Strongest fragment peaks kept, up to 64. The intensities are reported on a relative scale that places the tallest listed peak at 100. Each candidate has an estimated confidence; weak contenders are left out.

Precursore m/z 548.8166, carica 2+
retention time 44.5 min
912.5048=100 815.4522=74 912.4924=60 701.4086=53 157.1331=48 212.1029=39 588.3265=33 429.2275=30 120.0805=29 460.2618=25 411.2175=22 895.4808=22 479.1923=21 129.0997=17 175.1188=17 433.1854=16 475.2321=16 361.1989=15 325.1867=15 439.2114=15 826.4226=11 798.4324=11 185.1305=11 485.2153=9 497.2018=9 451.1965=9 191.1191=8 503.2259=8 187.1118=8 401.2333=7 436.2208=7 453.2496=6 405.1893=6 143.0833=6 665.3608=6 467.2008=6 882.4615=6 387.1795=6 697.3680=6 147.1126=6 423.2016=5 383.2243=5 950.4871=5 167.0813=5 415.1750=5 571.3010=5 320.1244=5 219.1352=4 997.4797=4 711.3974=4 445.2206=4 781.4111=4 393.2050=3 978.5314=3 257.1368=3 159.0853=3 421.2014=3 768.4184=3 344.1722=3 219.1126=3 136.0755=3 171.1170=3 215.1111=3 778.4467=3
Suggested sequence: ALPNLQVWR [0.95]; or AIPNLQVWR [0.05]
The sequence fits with Ile and with Leu.
Modified residues: none; Precursor error: -0.2 ppm; Backbone bonds with an ion: 7 of 8
Labelled peaks (top candidate):
- 157.1331: a2+
- 175.1188: y1+
- 185.1305: b2+
- 212.1029: int. PN
- 325.1867: int. LPN
- 344.1722: y2-NH3+
- 361.1989: y2+
- 460.2618: y3+
- 571.3010: y4-NH3+
- 588.3265: y4+
- 701.4086: y5+
- 798.4324: y6-NH3+
- 815.4522: y6+
- 895.4808: y7-NH3+
- 912.5048: y7+

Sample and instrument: Digestion protease: trypsin.